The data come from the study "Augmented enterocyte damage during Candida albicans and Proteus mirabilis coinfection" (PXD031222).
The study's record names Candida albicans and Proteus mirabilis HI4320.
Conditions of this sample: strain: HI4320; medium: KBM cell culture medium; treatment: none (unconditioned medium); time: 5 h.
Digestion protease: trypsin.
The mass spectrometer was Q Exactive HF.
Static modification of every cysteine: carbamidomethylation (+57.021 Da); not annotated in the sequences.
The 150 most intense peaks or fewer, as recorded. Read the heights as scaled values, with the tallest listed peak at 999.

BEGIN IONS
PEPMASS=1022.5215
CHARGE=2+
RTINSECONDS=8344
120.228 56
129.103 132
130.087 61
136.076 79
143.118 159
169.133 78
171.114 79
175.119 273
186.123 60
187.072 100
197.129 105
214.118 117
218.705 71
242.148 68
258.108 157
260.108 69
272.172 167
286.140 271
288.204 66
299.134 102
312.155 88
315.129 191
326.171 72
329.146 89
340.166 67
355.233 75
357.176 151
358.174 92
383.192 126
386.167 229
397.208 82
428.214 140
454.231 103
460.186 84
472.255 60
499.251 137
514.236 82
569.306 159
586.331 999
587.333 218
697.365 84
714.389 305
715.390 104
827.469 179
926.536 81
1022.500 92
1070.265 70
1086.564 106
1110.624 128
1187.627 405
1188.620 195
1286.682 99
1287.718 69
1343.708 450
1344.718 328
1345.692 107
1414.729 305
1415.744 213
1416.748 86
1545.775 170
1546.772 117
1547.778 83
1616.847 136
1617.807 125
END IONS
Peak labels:
| m/z | ion |
|---|---|
| 175.12 | y1 +R |
| 288.20 | y2 +I |
| 586.33 | y6 |
| 714.39 | y7 +Q |
| 827.47 | y8 +I |
| 926.54 | y9 +V |
| 1086.56 | y10 +C |
| 1187.63 | y11 +T |
| 1286.68 | y12 +V |
| 1343.71 | y13 +G |
| 1414.73 | y14 +A |
| 1545.78 | y15 +M |
| 1616.85 | y16 +A |
| 171.11 | b2 +GI |
| 286.14 | b3 +D |
| 357.18 | b4 +A |
| 428.21 | b5 +A |
| 499.25 | b6 +A |
| 472.26 | y5-NH3 |
| 569.31 | y6-NH3 |
| 697.37 | y7-NH3 |
| 143.12 | a2 |
| 187.07 | internal DA |
| 214.12 | internal AAA |
| 242.15 | internal IQ |
| 258.11 | internal DAA |
| 260.11 | internal CV |
| 299.13 | internal PGGS |
| 329.15 | internal DAAA |
| 587.33 | y6 isotope |
| 715.39 | y7 isotope |
| 1188.62 | y11 isotope |
| 1344.72 | y13 isotope |
| 1415.74 | y14 isotope |
| 1416.75 | y14 2nd isotope |
| 1546.77 | y15 isotope |
| 1547.78 | y15 2nd isotope |
Proposed peptide: GIDAAAMAGVTCVIQPGGSIR, near certain
Formula: C85H146N26O28S2
Calculated mass: 2043.0241 Da
Precursor mass error: +2.1 ppm
Cleavages seen: 16 of 20
Protein's organism: Proteus mirabilis